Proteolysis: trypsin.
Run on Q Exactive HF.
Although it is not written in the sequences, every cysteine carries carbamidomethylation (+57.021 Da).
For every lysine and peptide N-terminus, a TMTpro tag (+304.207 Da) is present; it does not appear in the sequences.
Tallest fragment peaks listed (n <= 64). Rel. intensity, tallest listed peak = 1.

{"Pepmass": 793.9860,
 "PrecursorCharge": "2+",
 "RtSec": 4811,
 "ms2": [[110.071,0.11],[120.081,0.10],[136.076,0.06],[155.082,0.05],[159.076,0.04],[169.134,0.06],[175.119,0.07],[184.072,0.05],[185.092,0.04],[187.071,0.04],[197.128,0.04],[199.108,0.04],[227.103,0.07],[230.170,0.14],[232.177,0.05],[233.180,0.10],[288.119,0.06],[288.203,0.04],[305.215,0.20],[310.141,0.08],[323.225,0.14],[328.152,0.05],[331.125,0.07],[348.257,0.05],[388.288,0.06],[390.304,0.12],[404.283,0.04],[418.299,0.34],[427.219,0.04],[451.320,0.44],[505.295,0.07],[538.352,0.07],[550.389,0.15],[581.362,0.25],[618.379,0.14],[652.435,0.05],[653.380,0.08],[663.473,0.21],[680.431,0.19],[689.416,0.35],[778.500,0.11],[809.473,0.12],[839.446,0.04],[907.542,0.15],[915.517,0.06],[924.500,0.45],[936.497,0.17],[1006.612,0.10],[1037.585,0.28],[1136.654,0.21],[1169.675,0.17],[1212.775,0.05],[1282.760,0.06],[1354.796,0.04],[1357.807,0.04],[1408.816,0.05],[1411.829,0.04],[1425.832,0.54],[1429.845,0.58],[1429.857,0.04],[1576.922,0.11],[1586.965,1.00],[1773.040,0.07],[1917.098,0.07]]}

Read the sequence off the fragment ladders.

A neutral mass of 1585.957 Da follows from the precursor at m/z 793.9860 with charge 2+.

y series, C-terminal residue first, counted from water plus a proton (19.018):
y1 451.320: +432.302 = K(+304.21)
y2 550.389: +99.069 = V
y3 663.473: +113.084 = L/I
y4 778.500: +115.027 = D
y5 907.542: +129.042 = E
y6 1006.612: +99.070 = V
y7 1169.675: +163.063 = Y
MH+ exceeds the last y ion by 417.29, corresponding to L/I with the terminal +304.21

b series (read from the N-terminus; start 1.007, a proton):
b1 418.299: +417.292 = L/I with the terminal +304.21
b2 581.362: +163.063 = Y
b3 680.431: +99.069 = V
b4 809.473: +129.042 = E
b5 924.500: +115.027 = D
b6 1037.585: +113.085 = L/I
b7 1136.654: +99.069 = V
Spacing between the final b ion and MH+ minus water: 432.30 = K(+304.21)

The matching peptide is LYVEDLVK; 1585.958 Da is its calculated mass. The mass differences alone cannot distinguish L from I.

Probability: 99%
Interpreted peaks:
451.320 → y1
550.389 → y2
663.473 → y3
778.500 → y4
907.542 → y5
1006.612 → y6
1169.675 → y7
418.299 → b1
581.362 → b2
680.431 → b3
809.473 → b4
924.500 → b5
1037.585 → b6
1136.654 → b7
390.304 → a1
652.435 → a3
1586.965 → p
136.076 → imm(Y)
305.215 → cleaved tag